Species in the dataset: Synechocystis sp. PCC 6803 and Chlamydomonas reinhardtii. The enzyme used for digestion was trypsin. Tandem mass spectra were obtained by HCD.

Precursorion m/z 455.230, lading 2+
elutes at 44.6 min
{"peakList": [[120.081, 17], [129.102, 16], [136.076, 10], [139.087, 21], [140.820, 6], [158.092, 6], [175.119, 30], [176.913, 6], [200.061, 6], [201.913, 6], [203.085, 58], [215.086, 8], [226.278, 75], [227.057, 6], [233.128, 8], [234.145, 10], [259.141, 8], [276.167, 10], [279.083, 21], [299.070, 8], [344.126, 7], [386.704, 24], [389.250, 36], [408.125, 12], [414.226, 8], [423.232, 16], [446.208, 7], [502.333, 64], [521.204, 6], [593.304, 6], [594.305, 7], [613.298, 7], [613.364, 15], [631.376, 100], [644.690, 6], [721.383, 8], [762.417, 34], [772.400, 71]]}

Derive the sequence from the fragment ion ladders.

Precursor neutral mass is 908.445 Da (m/z 455.230, charge state 2+).

y series from the C-terminal end, starting value H2O + H+ (19.018):
y1 175.119: +156.101 = R
y2 276.167: +101.048 = T
y3 389.250: +113.083 = L/I
y4 502.333: +113.083 = L/I
y5 631.376: +129.043 = E
y6 762.417: +131.041 = M
Remaining mass between the last y ion and MH+: 147.04 = M(+15.99)

Take a proton (1.007) as the start and read the b series from the N-terminus:
b2 279.083: +278.076 = a gap that fits D + Y, or M + M(+15.99) (order open)
b3 408.125: +129.042 = E
b4 521.204: +113.079 = L/I
Interval from the last b ion to the full peptide (MH+ less H2O): 370.24 = a gap, not read here

matched_peptide = M[Oxidation]MEIITR; calculated_mass = 908.446 Da. These steps cannot tell L from I.

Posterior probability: 98%
Peak annotations:
175.12 → y1
276.17 → y2
389.25 → y3
502.33 → y4
631.38 → y5
762.42 → y6
279.08 → b2
408.13 → b3
521.20 → b4
158.09 → y1-17
259.14 → y2-17
613.36 → y5-18
215.09 → b2-64
344.13 → b3-64
423.23 → parent-64^2